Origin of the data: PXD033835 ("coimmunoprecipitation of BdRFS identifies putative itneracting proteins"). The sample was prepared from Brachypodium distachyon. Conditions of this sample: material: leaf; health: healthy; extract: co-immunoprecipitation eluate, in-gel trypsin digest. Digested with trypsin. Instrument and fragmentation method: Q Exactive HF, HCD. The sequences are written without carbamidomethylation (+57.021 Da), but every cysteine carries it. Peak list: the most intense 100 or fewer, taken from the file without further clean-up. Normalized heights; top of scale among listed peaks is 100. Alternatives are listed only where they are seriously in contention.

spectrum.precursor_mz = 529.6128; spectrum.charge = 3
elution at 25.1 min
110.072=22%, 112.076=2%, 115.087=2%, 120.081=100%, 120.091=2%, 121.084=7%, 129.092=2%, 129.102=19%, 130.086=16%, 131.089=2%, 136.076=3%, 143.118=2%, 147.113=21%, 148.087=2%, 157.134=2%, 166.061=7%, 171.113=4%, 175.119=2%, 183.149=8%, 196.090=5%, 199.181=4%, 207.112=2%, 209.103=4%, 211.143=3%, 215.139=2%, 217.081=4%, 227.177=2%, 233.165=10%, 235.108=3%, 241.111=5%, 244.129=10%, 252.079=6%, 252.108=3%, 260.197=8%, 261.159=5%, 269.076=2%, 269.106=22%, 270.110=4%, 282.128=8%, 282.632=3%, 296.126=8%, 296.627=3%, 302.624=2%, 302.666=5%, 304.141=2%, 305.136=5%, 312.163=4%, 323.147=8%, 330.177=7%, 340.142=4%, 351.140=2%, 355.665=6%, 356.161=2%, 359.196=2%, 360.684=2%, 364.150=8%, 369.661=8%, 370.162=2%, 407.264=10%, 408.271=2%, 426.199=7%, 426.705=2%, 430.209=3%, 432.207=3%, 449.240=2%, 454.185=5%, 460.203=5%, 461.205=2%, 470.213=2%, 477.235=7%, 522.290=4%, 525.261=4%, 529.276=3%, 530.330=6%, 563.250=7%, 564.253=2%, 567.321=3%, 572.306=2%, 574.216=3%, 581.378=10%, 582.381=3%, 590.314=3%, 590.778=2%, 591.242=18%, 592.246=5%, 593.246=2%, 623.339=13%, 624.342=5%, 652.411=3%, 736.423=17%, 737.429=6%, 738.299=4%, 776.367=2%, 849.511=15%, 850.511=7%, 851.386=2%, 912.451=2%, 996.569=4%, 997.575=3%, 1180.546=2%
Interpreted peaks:
immonium H	110.072
immonium F	120.081
immonium F isotope	121.084
y_1-H2O	129.102
y_1-NH3	130.086
y_1-NH3 isotope	131.089
y_1	147.113
int. LI-CO	199.181
int. HA	209.103
int. IT	215.139
int. TD	217.081
int. LI	227.177
int. FL-CO	233.165
a_2	241.111
int. NH	252.108
y_2	260.197
int. FL	261.159
b_2	269.106
b_2 isotope	270.110
b_5++	296.126
b_5++ isotope	296.627
int. HAN	323.147
b_3	340.142
int. TDF	364.150
b_6++	369.661
b_6++ isotope	370.162
y_3	407.264
y_3 isotope	408.271
b_7++	426.199
b_7++ isotope	426.705
b_4	454.185
int. HANH	460.203
int. HANH isotope	461.205
int. ANHF	470.213
int. ITDF	477.235
y_4	522.290
a_5	563.250
a_5 isotope	564.253
y_9++	567.321
b_5-NH3	574.216
b_10++	590.778
b_5	591.242
b_5 isotope	592.246
b_5 2nd isotope	593.246
y_5	623.339
y_5 isotope	624.342
y_6	736.423
y_6 isotope	737.429
b_6	738.299
y_7	849.511
y_7 isotope	850.511
b_7	851.386
y_8	996.569
y_8 isotope	997.575
b_10	1180.546
Call: MHANHFLITDFLK (confidence 99%)
Modifications: none | Formula: C74H111N19O18S | Cleavages seen: 11 of 12 | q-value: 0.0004 | Observed mass: 1585.817 Da | Order not shown by the fragments: M1-H2